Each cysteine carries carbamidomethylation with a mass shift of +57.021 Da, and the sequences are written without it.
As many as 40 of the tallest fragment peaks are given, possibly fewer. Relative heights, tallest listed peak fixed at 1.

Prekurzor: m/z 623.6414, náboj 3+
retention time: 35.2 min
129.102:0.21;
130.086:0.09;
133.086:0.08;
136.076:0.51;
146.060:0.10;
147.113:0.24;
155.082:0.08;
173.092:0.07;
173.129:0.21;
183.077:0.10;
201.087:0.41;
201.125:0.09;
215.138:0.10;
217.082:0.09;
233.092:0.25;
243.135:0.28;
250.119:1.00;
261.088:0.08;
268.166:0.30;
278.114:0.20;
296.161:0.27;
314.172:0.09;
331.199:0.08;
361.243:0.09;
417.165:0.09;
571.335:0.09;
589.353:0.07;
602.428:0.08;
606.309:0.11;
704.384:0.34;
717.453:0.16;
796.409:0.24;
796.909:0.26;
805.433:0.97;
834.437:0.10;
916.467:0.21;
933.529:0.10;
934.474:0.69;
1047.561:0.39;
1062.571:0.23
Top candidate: KNYTDEAIETDDLTIK (prob. 90%)
Bonds covered: 7 of 15 | Observed mass: 1867.902 Da | Order not shown by the fragments: K1-A7, D12-L13, T14-I15
Annotation: 129.102 [y1-H2O] | 130.086 [y1-NH3] | 136.076 [imm(Y)] | 147.113 [y1] | 173.092 [EA-CO internal] | 183.077 [EA-H2O internal] | 201.087 [EA internal] | 215.138 [LT internal] | 217.082 [TD internal] | 243.135 [IE internal] | 250.119 [NY-CO internal] | 278.114 [NY internal] | 296.161 [EAI-H2O internal] | 314.172 [EAI internal] | 361.243 [y3] | 417.165 [TDEA internal] | 571.335 [y5-H2O] | 589.353 [y5] | 704.384 [y6] | 805.433 [y7] | 916.467 [y8-H2O] | 934.474 [y8] | 1047.561 [y9]

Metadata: Species sampled: Homo sapiens. Peptides were fragmented with HCD.